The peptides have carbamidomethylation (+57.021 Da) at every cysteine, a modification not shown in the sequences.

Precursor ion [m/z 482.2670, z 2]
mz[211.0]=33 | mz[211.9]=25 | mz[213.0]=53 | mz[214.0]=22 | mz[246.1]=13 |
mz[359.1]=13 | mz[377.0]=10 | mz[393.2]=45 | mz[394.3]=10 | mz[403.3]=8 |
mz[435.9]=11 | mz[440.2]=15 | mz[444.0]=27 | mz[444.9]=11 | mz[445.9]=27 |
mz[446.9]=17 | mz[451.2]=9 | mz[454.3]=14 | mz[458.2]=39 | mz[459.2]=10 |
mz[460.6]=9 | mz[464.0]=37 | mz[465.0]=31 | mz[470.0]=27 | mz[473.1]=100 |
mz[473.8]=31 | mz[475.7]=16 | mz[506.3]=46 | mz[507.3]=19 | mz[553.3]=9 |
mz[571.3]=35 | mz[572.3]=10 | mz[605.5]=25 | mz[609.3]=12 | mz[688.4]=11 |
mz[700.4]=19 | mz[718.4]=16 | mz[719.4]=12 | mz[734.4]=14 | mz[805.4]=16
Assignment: GTAEVIFAR
Chance of being right: 99%
PTMs: none
Formula: C43H70N12O13
Error: +1.0 ppm
Cleavages seen: 6 of 8
Measured neutral mass: 962.519 Da
Identified fragments: 473.1 precursor-18(2+) | 506.3 y4 | 393.2 y3 | 458.2 b5 | 571.3 b6 | 605.5 y5 | 700.4 b7-18 | 507.3 y4 M+1 | 718.4 b7 | 805.4 y7 | 440.2 b5-18 | 734.4 y6 | 246.1 y2 | 359.1 b4 | 572.3 b6 M+1 | 459.2 b5 M+1 | 394.3 y3 M+1 | 553.3 b6-18 | 403.3 y7(2+)

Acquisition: Digestion of the proteins employed trypsin. Fragmentation | CID. MS2 resolution: low (0.5 m/z tolerance).